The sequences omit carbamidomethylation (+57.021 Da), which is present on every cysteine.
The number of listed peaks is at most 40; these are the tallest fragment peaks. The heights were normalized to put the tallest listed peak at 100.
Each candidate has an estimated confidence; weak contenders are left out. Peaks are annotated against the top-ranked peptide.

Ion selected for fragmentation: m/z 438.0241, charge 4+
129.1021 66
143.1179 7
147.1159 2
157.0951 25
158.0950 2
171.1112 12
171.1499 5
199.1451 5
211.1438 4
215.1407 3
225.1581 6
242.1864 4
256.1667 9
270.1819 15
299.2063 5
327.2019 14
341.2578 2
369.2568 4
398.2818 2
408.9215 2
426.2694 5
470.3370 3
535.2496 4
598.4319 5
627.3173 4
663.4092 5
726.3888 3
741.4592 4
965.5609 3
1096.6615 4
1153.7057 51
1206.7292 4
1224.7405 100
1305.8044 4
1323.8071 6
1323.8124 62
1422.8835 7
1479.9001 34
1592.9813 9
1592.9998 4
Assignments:
- 470.3370: y4
- 598.4319: y5 +K
- 1153.7057: y11
- 1224.7405: y12 +A
- 408.9215: y12+++
- 1323.8124: y13 +V
- 1422.8835: y14 +V
- 1479.9001: y15 +G
- 1592.9813: y16 +I
- 157.0951: b2 +GV
- 270.1819: b3 +I
- 327.2019: b4 +G
- 426.2694: b5 +V
- 1206.7292: y12-H2O
- 1305.8044: y13-H2O
- 129.1021: a2
- 242.1864: a3
- 299.2063: a4
- 143.1179: IG-CO internal
- 171.1112: IG internal
- 171.1499: VV-CO internal
- 199.1451: VV internal
- 211.1438: PL internal
- 256.1667: GVV internal
Ranking:
#1 GVIGVVAGGGRIDKPLLK, high
Mods: none | Molecular formula: C79H141N23O21 | Calculated mass: 1748.0672 Da | Error: +0.0 ppm | Share of listed intensity explained: 88% | Backbone bonds with an ion: 8 of 17 | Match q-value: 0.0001

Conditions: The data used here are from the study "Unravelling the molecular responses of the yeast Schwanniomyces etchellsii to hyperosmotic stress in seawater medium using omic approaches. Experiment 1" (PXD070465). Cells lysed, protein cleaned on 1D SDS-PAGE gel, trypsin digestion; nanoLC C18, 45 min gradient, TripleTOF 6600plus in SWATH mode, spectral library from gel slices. Experimental condition: organism: Schwanniomyces etchellsii; strain: CECT 11406; material: yeast cells. The digest was prepared with trypsin. MS/MS acquired on TripleTOF 6600+.